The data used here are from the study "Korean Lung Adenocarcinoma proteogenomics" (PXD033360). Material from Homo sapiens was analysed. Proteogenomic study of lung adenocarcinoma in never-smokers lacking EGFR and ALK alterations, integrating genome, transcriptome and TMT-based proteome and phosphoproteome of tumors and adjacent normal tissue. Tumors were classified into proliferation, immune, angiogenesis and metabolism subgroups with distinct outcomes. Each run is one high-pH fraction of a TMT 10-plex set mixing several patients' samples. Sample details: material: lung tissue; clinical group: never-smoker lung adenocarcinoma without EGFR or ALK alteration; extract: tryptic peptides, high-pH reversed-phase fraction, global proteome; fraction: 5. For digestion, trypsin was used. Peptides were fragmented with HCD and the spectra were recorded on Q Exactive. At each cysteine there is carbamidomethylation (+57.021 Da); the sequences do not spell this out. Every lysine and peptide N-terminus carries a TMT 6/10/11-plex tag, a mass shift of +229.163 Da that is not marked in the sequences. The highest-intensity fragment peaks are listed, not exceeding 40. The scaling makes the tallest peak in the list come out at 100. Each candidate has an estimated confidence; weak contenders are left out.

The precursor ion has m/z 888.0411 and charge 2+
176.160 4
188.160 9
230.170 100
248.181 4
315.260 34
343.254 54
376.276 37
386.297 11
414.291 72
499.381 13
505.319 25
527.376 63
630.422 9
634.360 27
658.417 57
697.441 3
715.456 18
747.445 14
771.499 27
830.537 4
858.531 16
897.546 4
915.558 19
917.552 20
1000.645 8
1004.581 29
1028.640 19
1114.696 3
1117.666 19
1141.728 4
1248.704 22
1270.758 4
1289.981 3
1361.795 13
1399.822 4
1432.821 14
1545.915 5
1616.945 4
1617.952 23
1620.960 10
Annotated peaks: 230.170 is cleaved tag, 315.260 is a1, 343.254 is b1, 376.276 is y1, 386.297 is a2, 414.291 is b2, 499.381 is a3, 505.319 is y2, 527.376 is b3, 630.422 is a4, 634.360 is y3, 658.417 is b4, 747.445 is y4, 771.499 is b5, 830.537 is a6, 858.531 is b6, 897.546 is b7-H2O, 915.558 is b7, 917.552 is y6, 1000.645 is a8, 1004.581 is y7, 1028.640 is b8, 1117.666 is y8, 1141.728 is b9, 1248.704 is y9, 1270.758 is b10, 1361.795 is y10, 1399.822 is b11, 1432.821 is y11
Candidate peptides:
1. LALMLSGLIEEK 99%
Mods: only the fixed ones | Intensity explained: 90% | Bonds covered: 11 of 11 | Order not fixed by the main ion series: none